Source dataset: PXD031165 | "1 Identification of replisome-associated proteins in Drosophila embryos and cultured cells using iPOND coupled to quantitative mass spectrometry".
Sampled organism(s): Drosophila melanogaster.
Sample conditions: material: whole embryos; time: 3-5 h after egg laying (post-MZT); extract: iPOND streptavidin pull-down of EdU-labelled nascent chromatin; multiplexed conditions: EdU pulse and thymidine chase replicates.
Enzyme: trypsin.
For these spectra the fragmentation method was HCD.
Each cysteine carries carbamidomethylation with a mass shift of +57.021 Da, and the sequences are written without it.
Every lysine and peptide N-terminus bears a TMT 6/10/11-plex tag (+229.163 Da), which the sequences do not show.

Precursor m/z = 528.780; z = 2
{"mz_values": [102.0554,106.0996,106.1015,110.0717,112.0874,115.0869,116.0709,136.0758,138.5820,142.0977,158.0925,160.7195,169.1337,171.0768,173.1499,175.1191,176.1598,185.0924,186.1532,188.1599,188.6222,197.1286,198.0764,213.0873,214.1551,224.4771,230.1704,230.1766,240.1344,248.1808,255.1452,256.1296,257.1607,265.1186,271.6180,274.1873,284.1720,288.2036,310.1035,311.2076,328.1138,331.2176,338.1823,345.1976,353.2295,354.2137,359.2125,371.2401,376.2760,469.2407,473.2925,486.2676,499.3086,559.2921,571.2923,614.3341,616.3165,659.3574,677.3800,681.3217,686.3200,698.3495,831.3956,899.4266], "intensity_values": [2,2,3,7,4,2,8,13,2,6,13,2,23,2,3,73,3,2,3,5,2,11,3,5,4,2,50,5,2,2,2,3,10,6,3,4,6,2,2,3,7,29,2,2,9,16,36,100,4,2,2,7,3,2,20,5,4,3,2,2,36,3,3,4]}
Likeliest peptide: EPDDPVR (confidence 0.99)
PTMs: only the fixed ones
Elemental formula: C42[13C]4H74N11[15N]O16
Backbone bonds with an ion: 5 of 6
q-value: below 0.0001
From protein: LD34181p (SA1, Q9VM62)
Residues: 1022-1028
Order not fixed by the main ion series: P2-D3
Marked peaks: 102.06: Imm-E; 112.09: Imm-R-NH3; 158.09: y1-NH3; 169.13: PV-CO internal; 175.12: y1; 185.09: PD-CO internal; 197.13: PV internal; 213.09: PD internal; 230.17: whole tag; 257.16: y2-NH3; 274.19: y2; 328.11: PDD internal; 331.22: a1; 353.23: y3-H2O; 354.21: y3-NH3; 359.21: b1; 371.24: y3; 469.24: y4-NH3; 486.27: y4; 571.29: b3; 681.32: y6-NH3; 686.32: b4; 698.35: y6